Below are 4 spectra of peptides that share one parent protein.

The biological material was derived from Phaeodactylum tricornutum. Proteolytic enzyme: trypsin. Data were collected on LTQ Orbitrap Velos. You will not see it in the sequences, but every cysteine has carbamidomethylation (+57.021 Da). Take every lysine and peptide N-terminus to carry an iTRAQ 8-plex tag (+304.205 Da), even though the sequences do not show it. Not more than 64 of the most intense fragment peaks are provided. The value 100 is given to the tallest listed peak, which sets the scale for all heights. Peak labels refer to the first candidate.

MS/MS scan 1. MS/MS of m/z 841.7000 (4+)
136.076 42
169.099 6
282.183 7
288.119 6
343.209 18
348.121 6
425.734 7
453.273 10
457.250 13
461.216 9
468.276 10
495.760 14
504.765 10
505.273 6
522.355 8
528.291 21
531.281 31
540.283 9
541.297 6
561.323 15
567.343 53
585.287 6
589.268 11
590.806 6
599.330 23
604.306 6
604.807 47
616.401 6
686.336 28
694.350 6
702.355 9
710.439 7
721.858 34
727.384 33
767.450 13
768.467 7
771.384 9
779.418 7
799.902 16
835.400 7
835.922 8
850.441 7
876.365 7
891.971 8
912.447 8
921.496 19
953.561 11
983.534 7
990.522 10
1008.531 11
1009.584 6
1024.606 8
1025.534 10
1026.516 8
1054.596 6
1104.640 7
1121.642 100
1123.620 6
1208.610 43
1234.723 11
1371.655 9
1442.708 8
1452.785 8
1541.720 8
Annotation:
- 343.209: y3
- 457.250: y4
- 528.291: y5
- 599.330: y6
- 727.384: y7
- 953.561: y9
- 1121.642: y11
- 561.323: y11^2
- 1234.723: y12
- 1452.785: y14
- 468.276: b1
- 567.343: b2
- 779.418: b4
- 921.496: b6
- 1008.531: b7
- 1208.610: b9
- 1371.655: b10
- 1442.708: b11
- 990.522: b7-H2O
- 169.099: internal PA
- 282.183: internal LPA
- 288.119: internal SAE
- 348.121: internal EAM[+15.9949]
- 136.076: immonium Y
Candidates, best first:
1) YVPDAASAEYAVGAIEAM[+15.9949]LPAILQAANPAR | near certain, 99%

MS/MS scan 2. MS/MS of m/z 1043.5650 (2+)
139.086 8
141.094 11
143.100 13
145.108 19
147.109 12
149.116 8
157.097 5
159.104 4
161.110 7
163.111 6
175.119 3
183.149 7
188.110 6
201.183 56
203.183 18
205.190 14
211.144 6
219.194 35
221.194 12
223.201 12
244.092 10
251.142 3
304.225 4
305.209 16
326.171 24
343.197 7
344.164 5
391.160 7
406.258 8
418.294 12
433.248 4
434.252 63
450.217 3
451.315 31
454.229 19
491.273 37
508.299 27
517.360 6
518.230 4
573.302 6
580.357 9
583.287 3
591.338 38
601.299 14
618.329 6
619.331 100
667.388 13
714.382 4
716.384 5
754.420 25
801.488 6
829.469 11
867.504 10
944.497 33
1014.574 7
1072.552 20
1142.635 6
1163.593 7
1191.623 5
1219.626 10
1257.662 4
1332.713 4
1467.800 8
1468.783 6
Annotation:
- 451.315: y1
- 580.357: y2
- 667.388: y3
- 754.420: y4
- 867.504: y5
- 1014.574: y6
- 1142.635: y7
- 1257.662: y8
- 1467.800: y10
- 434.252: b1
- 491.273: b2
- 619.331: b3
- 716.384: b4
- 829.469: b5
- 944.497: b6
- 1072.552: b7
- 1219.626: b8
- 1332.713: b9
- 406.258: a1
- 591.338: a3
- 1191.623: a8
- 183.149: internal PL-CO
- 211.144: internal PL
- 244.092: internal DQ
- 326.171: internal PLD
- 391.160: internal DQF
- 454.229: internal QPLD
- 601.299: internal PLDQF
- 714.382: internal PLDQFI
- 305.209: cleaved tag
Candidates, best first:
1) EGQPLDQFISSEK | near certain, 99%

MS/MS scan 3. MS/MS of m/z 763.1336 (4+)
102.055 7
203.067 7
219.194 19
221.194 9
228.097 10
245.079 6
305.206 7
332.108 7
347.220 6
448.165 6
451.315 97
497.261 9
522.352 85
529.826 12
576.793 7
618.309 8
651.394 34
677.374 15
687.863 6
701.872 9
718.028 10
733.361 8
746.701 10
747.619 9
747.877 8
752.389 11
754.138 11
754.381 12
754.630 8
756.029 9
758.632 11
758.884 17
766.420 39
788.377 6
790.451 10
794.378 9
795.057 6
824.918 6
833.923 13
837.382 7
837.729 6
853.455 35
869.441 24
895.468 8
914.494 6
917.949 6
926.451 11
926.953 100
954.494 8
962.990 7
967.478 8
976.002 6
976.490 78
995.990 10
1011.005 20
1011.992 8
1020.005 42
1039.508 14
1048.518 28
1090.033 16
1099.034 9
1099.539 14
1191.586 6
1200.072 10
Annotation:
- 451.315: y1
- 522.352: y2
- 651.394: y3
- 766.420: y4
- 853.455: y5
- 954.494: y6
- 677.374: b4
- 790.451: b5
- 701.872: b10^2
- 752.389: b11^2
- 833.923: b12^2
- 869.441: b13^2
- 926.953: b14^2
- 976.490: b15^2
- 1020.005: b16^2
- 1048.518: b17^2
- 1099.034: b18^2
- 1200.072: b20^2
- 497.261: y7-H2O^2
- 824.918: b12-H2O^2
- 917.949: b14-H2O^2
- 967.478: b15-H2O^2
- 1011.005: b16-H2O^2
- 1039.508: b17-H2O^2
- 1090.033: b18-H2O^2
- 758.632: precursor-H2O^4
- 758.884: precursor-NH3^4
- 203.067: internal SD
- 332.108: internal SDE
- 102.055: immonium E
- 1099.539: b18^2+i
Candidates, best first:
1) ATAEISQM[+15.9949]LHTYADVSGTSDEAK | near certain, 99%

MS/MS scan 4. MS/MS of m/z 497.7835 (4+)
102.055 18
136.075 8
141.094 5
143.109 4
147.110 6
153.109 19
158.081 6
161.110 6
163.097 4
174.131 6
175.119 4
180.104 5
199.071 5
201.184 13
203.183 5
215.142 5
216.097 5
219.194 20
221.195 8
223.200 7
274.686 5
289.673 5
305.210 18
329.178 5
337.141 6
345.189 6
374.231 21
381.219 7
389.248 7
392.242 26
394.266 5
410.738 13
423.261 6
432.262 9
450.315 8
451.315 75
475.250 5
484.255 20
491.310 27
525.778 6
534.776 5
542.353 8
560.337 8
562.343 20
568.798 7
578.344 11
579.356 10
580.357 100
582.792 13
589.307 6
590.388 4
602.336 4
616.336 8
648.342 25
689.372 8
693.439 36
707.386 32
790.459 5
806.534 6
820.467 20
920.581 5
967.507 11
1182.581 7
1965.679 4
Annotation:
- 451.315: y1
- 580.357: y2
- 693.439: y3
- 806.534: y4
- 920.581: y5
- 392.242: b1
- 491.310: b2
- 578.344: b3
- 707.386: b4
- 820.467: b5
- 967.507: b6
- 1182.581: b8
- 562.343: y2-H2O
- 560.337: b3-H2O
- 689.372: b4-H2O
- 216.097: internal TN
- 329.178: internal TNI
- 102.055: immonium E
- 305.210: cleaved tag
Candidates, best first:
1) SVSELM[+15.9949]TNIIEK | near certain, 99%

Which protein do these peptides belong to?
Uncharacterized protein (PTTT1_LOCUS12891, A0A8J9S1Z5).

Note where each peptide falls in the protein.
SVSELMTNIIEK (324-335), YVPDAASAEYAVGAIEAMLPAILQAANPAR (406-435), ATAEISQMLHTYADVSGTSDEAK (443-465), EGQPLDQFISSEK (500-512).

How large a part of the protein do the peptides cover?
78 out of 537 residues (15%).